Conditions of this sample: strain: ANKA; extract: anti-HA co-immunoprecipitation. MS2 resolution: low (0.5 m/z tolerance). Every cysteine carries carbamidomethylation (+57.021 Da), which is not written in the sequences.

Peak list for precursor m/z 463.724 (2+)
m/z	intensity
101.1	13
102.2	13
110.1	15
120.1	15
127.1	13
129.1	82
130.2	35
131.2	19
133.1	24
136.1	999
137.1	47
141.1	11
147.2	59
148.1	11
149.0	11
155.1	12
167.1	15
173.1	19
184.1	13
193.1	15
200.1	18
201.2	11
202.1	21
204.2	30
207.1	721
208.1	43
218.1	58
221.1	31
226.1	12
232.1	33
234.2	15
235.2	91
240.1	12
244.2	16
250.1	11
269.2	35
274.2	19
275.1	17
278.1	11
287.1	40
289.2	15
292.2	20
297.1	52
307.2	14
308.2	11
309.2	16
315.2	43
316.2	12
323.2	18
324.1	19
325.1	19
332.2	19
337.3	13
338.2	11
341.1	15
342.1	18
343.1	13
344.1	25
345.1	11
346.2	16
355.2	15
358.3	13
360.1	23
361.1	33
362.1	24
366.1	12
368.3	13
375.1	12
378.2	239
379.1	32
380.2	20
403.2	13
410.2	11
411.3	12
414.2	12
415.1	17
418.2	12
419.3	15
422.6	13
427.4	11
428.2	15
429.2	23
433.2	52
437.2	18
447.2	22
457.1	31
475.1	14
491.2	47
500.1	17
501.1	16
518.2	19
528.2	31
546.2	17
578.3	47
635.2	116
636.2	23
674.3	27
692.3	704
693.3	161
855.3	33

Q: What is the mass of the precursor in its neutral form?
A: 925.433 Da, found by subtracting 1.00728 from the m/z and multiplying the difference by 2.

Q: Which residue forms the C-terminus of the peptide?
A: Lysine (K)

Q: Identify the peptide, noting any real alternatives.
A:
- AYGGSICAK, probability 99%

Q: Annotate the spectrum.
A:
* 129.1 = y1-H2O+
* 136.1 = imm(Y)
* 147.2 = y1+
* 207.1 = a2+
* 218.1 = y2+
* 235.2 = b2+
* 292.2 = b3+
* 360.1 = y3-H2O+
* 361.1 = y3-NH3+
* 378.2 = y3+
* 379.1 = y3+ M+1
* 491.2 = y4+
* 578.3 = y5+
* 635.2 = y6+
* 636.2 = y6+ M+1
* 674.3 = y7-H2O+
* 692.3 = y7+
* 693.3 = y7+ M+1
* 855.3 = y8+

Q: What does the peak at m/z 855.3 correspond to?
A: The ion observed at m/z 855.3 is y8+. It represents the last 8 residues (YGGSICAK), charge 1+.

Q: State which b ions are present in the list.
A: b2 and b3.

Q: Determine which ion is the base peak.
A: Assignment for m/z 136.1: imm(Y), i.e. the immonium ion of tyrosine.

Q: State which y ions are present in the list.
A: y1, y2, y3, y4, y5, y6, y7 and y8.